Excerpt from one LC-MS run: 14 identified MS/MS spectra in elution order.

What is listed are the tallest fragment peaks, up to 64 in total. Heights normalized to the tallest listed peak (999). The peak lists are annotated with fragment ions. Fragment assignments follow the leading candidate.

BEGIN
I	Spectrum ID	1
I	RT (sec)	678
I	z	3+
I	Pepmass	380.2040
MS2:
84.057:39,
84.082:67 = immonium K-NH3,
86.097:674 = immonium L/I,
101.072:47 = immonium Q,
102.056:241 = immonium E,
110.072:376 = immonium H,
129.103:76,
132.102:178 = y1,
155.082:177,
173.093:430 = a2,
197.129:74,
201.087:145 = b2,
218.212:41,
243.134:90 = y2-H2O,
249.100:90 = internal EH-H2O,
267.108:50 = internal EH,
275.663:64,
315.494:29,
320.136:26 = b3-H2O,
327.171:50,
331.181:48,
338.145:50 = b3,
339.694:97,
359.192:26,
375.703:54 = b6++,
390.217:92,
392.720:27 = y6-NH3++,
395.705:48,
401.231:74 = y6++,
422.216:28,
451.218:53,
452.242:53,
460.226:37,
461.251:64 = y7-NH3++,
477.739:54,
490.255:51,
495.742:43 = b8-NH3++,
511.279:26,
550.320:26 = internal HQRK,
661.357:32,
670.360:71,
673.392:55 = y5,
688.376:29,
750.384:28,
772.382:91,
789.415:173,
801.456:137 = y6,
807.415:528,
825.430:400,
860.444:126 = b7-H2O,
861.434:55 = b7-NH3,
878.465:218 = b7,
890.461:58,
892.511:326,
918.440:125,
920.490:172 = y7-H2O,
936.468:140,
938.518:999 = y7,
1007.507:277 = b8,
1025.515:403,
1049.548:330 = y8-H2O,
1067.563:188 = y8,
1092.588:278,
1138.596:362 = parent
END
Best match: AEHQRKQEI (high, 99%)
Order not fixed by the main ion series: R5-K6

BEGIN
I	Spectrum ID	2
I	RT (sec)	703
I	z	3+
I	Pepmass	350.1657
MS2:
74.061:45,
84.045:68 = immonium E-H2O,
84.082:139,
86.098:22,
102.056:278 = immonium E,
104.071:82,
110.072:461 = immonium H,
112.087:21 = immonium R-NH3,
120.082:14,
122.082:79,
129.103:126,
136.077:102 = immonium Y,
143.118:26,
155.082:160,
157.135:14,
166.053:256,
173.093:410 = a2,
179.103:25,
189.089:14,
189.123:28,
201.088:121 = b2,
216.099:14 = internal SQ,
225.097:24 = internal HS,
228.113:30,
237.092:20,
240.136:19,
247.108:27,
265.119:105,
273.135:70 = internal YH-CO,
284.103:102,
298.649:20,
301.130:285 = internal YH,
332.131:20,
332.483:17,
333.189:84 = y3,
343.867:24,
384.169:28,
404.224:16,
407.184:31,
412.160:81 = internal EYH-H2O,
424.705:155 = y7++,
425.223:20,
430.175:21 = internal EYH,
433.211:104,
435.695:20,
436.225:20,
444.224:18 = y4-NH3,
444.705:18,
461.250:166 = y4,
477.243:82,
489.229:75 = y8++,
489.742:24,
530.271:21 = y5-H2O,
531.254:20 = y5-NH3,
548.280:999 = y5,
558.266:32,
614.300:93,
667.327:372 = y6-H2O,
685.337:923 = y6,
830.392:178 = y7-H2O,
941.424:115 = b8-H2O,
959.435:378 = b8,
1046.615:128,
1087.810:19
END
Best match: AEYHSQSRA (high, 99%)
Order not fixed by the main ion series: S7-R8

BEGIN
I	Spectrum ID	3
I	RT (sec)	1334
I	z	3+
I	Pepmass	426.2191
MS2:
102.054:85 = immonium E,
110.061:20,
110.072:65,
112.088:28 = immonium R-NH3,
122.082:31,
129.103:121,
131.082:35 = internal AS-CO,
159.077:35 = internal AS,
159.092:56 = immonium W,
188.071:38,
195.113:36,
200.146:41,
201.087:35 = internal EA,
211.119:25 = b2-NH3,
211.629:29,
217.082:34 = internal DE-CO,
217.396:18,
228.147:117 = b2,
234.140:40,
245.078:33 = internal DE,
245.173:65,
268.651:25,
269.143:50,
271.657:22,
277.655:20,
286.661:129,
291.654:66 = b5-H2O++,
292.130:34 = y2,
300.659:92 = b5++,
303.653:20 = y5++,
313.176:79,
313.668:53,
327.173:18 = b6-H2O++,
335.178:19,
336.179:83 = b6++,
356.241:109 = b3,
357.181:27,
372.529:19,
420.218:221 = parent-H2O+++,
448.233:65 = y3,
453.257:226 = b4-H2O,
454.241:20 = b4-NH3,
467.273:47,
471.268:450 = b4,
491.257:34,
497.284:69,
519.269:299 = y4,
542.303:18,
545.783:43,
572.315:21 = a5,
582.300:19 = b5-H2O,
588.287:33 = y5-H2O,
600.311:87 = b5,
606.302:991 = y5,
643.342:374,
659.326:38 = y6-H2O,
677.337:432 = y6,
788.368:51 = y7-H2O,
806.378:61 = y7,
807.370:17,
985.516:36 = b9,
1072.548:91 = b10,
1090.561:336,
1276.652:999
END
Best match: RAKDEASARSW (high, 99%)
Order not fixed by the main ion series: R1-A2

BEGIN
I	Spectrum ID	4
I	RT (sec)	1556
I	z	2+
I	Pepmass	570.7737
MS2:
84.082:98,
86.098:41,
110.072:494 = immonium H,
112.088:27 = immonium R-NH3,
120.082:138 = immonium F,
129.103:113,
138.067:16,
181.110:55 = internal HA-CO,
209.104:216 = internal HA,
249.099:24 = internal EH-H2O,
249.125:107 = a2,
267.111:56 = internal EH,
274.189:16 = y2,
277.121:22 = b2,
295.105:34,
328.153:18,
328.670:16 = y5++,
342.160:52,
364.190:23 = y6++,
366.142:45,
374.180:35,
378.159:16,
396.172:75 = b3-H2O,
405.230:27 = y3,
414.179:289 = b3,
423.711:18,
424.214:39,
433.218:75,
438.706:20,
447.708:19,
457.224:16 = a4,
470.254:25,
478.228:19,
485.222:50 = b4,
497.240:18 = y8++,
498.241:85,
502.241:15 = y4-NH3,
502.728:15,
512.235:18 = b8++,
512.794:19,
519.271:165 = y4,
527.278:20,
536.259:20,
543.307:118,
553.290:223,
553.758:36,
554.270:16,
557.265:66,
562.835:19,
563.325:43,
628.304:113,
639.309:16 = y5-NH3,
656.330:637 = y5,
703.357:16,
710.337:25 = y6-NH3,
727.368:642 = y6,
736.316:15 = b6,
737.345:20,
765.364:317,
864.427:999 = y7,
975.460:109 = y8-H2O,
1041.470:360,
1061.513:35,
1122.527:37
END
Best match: FEHAHNMRV (high, 99%)
Order not fixed by the main ion series: none

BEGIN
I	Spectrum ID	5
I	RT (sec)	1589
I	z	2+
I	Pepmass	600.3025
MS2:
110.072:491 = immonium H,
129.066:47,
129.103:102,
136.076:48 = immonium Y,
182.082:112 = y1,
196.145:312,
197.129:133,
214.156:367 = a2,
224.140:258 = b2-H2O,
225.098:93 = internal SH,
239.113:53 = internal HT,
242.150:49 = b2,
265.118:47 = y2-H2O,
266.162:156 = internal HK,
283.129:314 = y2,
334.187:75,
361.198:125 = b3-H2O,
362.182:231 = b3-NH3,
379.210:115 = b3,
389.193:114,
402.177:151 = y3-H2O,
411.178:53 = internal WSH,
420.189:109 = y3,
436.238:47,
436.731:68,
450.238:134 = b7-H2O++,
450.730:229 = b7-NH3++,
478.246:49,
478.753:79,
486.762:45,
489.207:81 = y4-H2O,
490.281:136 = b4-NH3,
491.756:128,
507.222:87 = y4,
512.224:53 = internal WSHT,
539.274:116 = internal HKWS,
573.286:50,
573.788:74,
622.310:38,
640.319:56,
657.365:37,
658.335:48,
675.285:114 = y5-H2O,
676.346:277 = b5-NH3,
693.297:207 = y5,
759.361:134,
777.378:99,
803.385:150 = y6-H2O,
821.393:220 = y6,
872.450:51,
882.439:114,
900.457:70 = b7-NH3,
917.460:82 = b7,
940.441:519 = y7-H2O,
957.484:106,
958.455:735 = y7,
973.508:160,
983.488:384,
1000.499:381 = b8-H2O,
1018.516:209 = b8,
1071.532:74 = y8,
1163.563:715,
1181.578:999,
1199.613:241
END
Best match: QIHKWSHTY (high, 99%)
Order not fixed by the main ion series: none

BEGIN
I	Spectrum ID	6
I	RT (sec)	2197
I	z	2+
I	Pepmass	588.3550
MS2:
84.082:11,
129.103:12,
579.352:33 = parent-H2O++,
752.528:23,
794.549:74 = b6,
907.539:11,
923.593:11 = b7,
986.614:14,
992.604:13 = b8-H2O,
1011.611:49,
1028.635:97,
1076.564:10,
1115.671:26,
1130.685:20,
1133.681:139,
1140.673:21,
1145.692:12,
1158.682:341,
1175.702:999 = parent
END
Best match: VLRRIRESF (fairly high, 90%)
Order not fixed by the main ion series: V1-R6, S8-F9

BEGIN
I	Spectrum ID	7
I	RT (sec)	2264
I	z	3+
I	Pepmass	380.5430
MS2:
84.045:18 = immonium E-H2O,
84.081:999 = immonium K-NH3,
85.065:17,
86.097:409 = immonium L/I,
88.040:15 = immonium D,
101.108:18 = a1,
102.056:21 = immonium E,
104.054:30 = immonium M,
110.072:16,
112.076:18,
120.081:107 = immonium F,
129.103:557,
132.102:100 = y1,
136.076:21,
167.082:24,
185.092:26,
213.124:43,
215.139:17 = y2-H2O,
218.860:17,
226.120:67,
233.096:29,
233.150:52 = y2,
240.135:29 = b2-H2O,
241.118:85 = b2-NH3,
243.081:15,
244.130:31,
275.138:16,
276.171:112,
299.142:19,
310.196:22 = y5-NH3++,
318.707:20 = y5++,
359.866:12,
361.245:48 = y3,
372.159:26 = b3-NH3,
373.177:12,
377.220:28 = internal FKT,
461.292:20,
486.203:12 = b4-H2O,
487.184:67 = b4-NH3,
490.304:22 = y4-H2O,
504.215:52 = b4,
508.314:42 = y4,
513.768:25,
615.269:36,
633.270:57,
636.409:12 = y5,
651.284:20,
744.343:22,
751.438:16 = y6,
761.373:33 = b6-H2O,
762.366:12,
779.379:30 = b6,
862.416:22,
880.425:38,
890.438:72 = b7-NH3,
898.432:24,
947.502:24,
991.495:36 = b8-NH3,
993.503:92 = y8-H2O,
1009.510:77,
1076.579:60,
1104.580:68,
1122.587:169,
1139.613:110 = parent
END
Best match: KEMDKFKTL (high, 99%)
Order not fixed by the main ion series: K1-M3

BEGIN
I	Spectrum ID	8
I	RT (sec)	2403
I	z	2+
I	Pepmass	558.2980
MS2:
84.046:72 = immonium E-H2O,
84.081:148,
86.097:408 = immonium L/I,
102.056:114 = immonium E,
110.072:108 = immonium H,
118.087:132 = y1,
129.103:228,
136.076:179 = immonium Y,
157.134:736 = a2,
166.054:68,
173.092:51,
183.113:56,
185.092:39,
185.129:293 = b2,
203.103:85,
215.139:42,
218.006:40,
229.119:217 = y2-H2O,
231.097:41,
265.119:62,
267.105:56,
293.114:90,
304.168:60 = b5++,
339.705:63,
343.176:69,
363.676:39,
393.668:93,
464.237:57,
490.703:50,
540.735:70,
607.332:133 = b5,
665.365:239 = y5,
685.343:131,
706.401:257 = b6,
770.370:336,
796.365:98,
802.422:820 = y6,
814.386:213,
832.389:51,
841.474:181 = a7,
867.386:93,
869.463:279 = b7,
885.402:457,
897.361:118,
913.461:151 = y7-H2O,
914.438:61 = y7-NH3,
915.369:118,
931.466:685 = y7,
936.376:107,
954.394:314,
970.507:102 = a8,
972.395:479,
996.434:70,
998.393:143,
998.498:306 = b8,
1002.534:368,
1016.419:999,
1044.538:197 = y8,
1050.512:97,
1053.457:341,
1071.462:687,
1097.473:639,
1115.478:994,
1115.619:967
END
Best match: ALEHRVYEV (high, 99%)
Order not fixed by the main ion series: none

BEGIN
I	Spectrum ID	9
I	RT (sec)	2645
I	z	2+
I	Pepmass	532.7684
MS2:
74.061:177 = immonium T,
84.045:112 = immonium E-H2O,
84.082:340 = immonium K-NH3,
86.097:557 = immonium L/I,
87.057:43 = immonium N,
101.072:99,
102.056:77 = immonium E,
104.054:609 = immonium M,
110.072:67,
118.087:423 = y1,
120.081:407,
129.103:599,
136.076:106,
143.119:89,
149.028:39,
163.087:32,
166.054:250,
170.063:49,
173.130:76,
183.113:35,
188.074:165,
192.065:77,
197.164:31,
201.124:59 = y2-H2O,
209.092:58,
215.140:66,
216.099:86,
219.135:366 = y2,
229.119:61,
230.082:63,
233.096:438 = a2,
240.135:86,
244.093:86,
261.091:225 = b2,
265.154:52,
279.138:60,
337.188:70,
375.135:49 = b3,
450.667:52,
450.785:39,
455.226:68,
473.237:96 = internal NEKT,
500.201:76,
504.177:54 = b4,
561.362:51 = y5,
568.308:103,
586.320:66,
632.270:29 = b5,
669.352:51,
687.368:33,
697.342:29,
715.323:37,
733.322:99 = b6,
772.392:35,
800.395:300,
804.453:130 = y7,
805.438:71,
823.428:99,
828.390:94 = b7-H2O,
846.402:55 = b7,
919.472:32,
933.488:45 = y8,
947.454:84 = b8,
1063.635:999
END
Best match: MENEKTITV (high, 99%)
Order not fixed by the main ion series: none

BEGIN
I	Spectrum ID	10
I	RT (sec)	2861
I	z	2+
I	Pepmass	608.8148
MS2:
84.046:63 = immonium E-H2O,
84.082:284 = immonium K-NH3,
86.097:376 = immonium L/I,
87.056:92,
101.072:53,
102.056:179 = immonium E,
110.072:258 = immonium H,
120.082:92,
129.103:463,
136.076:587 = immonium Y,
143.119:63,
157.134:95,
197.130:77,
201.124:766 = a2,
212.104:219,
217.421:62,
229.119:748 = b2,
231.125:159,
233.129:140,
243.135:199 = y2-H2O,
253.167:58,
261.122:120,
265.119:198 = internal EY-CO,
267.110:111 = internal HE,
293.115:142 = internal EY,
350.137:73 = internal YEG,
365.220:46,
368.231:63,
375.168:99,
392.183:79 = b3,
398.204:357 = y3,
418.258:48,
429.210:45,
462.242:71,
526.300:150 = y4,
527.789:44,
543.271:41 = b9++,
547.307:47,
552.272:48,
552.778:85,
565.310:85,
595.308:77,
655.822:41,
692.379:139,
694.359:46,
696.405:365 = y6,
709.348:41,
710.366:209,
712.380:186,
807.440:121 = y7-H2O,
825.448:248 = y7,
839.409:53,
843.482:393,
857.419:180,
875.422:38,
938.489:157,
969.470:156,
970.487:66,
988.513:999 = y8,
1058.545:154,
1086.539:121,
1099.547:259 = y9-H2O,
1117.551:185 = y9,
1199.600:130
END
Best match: VEYEGLKHEI (high, 99%)
Order not fixed by the main ion series: G5-L6, H8-E9

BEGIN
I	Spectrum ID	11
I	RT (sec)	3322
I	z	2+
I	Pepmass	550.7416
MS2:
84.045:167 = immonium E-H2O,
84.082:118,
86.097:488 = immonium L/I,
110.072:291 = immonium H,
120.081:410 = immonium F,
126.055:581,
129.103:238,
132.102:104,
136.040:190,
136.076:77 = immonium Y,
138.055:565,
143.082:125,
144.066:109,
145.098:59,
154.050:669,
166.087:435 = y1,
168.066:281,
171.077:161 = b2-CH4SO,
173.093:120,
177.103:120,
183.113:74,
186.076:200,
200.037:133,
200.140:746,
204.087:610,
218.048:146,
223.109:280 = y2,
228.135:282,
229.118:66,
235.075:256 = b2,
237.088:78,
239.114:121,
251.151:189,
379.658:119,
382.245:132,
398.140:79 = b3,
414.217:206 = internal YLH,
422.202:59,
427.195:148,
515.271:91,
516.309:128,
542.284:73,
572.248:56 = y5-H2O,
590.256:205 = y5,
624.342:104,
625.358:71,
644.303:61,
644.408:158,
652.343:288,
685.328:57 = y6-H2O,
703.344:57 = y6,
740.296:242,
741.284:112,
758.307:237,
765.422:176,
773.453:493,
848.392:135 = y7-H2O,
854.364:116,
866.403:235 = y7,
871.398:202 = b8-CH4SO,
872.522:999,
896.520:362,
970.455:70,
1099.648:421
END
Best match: SM[+15.9949]YLHTEGF (high, 99%)
Order not fixed by the main ion series: S1-M2, H5-E7

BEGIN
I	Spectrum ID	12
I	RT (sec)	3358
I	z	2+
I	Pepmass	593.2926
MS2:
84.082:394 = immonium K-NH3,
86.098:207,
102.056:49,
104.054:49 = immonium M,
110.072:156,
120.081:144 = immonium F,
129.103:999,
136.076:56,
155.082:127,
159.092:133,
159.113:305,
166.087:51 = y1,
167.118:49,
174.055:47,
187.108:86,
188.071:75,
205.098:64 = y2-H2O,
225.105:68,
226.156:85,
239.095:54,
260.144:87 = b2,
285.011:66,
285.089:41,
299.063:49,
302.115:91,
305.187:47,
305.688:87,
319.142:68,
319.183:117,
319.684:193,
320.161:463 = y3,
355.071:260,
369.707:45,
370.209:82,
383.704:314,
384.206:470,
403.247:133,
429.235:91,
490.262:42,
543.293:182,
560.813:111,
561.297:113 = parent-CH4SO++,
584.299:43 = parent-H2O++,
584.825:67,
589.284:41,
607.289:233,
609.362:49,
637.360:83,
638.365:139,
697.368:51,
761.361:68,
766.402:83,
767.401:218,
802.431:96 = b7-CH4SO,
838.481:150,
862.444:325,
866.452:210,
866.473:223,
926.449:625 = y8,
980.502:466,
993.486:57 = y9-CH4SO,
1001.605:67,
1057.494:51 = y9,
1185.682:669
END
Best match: KMPKFSM[+15.9949]PGF (fairly high, 90%)
Order not fixed by the main ion series: P3-M7, P8-G9

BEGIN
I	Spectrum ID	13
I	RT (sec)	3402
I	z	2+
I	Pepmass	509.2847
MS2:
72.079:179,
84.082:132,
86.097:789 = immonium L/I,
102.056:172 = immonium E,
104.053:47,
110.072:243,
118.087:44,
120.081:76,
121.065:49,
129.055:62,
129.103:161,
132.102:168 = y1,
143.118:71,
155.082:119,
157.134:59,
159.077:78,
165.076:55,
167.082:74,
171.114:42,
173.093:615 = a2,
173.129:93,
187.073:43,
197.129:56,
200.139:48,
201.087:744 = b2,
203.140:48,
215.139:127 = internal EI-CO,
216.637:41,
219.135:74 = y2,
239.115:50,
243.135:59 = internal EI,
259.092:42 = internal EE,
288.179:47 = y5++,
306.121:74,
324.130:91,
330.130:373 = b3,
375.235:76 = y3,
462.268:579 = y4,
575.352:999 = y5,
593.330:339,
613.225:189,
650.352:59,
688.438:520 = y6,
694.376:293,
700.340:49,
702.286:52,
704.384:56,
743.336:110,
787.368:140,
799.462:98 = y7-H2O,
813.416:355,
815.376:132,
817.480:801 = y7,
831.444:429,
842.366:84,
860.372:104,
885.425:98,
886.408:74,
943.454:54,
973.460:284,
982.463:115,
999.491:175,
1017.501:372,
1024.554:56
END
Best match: AEEILSRSI (high, 99%)
Order not fixed by the main ion series: A1-E2

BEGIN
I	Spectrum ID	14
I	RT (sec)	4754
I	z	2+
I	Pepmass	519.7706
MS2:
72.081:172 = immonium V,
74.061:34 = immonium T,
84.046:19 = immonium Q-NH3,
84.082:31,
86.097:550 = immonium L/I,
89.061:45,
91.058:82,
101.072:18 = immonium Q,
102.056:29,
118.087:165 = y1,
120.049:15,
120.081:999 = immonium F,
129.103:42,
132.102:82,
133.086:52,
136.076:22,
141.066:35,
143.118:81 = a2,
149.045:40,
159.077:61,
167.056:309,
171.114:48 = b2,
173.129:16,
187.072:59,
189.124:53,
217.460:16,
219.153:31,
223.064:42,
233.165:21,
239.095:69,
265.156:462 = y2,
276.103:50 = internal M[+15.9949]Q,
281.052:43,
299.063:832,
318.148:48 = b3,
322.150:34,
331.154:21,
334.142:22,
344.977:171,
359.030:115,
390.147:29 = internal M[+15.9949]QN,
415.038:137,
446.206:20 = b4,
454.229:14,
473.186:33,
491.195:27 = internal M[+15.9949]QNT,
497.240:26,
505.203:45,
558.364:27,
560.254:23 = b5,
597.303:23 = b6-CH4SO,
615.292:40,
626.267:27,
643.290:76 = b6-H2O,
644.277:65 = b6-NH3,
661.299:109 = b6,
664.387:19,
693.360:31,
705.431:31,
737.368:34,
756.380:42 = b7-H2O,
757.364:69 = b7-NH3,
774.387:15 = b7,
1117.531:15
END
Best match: GLM[+15.9949]QNTIFV (high, 99%)
Order not fixed by the main ion series: G1-L2
Likely also present: GEFFKQIGI/2 at m/z 519.79, with y1 132.102, b2 187.072, y2 189.124, b3 334.142, y5 558.364, y6 705.431, b6 737.368

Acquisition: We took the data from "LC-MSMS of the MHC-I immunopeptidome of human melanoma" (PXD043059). Organism: Homo sapiens. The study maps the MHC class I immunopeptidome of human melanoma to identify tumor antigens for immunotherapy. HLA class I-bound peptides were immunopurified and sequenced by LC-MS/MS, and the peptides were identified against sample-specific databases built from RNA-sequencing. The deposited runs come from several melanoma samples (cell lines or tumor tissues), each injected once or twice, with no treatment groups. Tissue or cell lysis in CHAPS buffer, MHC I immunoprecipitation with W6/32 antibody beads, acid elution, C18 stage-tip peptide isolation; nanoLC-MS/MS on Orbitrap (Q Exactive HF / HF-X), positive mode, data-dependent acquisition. Sample conditions: extract: MHC class I immunoprecipitated peptides. The workflow contained no protease digestion step.